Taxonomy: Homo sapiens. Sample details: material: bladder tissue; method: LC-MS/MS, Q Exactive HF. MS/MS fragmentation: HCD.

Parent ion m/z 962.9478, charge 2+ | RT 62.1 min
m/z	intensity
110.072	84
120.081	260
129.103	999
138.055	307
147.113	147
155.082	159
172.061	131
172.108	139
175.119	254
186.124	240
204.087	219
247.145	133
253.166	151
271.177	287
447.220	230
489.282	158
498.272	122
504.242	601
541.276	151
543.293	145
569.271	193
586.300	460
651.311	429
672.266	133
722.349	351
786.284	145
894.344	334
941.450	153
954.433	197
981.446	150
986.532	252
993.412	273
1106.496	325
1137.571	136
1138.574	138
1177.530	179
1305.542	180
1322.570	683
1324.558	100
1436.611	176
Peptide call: (carb)-KVFANPEDC(cam)VAFGKGEN
Match probability: 99%
Modified residues: carbamylation on the N-terminus and carbamidomethylation on C9 | Formula: C83H125N23O28S | Precursor error: +1.3 ppm | Source protein: Microsomal glutathione S-transferase 1 (MGST1, P10620) | Species: Homo sapiens | Precursor neutral mass: 1923.881 Da
Fragment assignments: 120.08: imm(F), 172.11: b1, 186.12: int GK, 247.15: int VF, 253.17: b2-H2O, 271.18: b2, 447.22: y4, 489.28: b4, 504.24: y5, 586.30: b5-NH3, 651.31: y6, 672.27: int PEDC(cam)VA, 722.35: y7, 954.43: parent-NH3 2+, 981.45: y9, 1305.54: y12-NH3, 1322.57: y12, 1436.61: y13